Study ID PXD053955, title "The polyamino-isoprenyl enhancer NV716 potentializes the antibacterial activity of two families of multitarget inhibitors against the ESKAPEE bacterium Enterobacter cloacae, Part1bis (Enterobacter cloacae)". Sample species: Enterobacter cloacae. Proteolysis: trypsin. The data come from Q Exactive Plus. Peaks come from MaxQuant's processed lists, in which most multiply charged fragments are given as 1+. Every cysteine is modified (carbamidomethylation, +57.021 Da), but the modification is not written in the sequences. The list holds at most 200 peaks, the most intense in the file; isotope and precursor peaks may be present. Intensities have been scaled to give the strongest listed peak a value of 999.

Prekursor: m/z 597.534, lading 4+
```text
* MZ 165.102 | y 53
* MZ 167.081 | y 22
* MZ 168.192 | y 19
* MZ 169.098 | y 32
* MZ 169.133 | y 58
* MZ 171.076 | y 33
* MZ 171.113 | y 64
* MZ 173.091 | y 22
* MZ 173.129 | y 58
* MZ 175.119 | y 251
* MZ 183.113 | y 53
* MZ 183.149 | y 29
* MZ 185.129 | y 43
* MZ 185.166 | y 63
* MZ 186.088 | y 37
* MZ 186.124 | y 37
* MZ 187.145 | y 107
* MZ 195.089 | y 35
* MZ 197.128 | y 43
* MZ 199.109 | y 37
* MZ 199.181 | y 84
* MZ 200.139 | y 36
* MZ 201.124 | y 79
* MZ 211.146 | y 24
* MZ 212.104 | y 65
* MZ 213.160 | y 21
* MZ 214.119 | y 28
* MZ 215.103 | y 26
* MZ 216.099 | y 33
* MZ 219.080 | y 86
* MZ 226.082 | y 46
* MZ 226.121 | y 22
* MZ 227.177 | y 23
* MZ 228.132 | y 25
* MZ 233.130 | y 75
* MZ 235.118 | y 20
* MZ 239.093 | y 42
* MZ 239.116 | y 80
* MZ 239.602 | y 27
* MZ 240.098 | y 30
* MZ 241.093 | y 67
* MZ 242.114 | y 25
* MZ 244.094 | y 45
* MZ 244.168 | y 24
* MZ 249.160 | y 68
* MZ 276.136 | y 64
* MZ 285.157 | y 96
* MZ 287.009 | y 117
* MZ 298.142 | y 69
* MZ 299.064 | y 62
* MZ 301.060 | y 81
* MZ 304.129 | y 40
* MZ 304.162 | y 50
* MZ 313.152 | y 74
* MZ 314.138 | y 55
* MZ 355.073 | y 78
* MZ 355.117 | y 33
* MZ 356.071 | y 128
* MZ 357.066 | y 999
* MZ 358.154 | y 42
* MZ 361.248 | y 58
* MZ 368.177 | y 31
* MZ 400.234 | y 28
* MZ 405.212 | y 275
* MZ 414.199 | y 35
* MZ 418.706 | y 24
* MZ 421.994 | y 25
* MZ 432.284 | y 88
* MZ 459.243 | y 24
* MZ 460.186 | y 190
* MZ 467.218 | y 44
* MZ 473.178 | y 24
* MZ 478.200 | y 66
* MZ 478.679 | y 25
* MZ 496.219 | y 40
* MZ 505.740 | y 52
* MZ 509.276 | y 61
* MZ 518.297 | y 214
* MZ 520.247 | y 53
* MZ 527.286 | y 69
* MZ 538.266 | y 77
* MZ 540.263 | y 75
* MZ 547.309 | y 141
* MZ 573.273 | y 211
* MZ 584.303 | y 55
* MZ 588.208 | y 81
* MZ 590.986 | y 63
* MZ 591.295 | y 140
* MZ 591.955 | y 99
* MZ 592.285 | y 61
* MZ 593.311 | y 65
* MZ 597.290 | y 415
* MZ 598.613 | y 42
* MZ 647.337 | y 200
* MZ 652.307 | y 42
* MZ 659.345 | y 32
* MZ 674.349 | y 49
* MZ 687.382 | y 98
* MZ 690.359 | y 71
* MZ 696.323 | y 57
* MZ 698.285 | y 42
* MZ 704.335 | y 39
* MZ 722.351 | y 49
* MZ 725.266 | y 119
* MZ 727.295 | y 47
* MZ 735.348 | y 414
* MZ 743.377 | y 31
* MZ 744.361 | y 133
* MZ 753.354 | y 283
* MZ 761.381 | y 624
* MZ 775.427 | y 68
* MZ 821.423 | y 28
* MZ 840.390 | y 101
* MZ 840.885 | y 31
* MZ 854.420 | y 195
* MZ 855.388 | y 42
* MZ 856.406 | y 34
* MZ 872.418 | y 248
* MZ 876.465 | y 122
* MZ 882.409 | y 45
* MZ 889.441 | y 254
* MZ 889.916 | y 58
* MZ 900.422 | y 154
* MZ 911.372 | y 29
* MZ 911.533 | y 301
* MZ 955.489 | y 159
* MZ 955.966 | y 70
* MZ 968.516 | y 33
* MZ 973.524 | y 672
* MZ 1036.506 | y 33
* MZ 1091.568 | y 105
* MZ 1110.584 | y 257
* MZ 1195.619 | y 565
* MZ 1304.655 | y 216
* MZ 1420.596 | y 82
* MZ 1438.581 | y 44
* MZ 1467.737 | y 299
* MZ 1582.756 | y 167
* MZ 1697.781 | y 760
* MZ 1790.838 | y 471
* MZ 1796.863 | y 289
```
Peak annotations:
361.248 → y3+ +TIK
432.284 → y4+ +A
547.309 → y5+ +D
775.427 → y7+ +EV
876.465 → y8+ +T
973.524 → y9+ +P
1110.584 → y10+ +H
1304.655 → y12+ +GH
1467.737 → y13+ +Y
1582.756 → y14+ +D
1697.781 → y15+ +D
1796.863 → y16+ +V
955.489 → y17++ +L
478.200 → b5+
591.295 → b6+ +L
690.359 → b7+ +V
840.390 → y15-H2O++
889.916 → y16-H2O++
242.114 → b3-H2O+
313.152 → b4-H2O+
414.199 → b5-CH4SO+
460.186 → b5-H2O+
527.286 → b6-CH4SO+
573.273 → b6-H2O+
856.406 → b9-CH4SO+
358.154 → int. YGH
473.178 → int. DYGH
840.885 → y15-H2O++ 13C
Possible peptides: {"TGTAM(ox)LVDDYGHHPTEVDATIK": "almost certain, 99%"}
Modified residues: oxidation on M5
Cleavages seen: 13 of 21
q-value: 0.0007
Observed mass: 2386.107 Da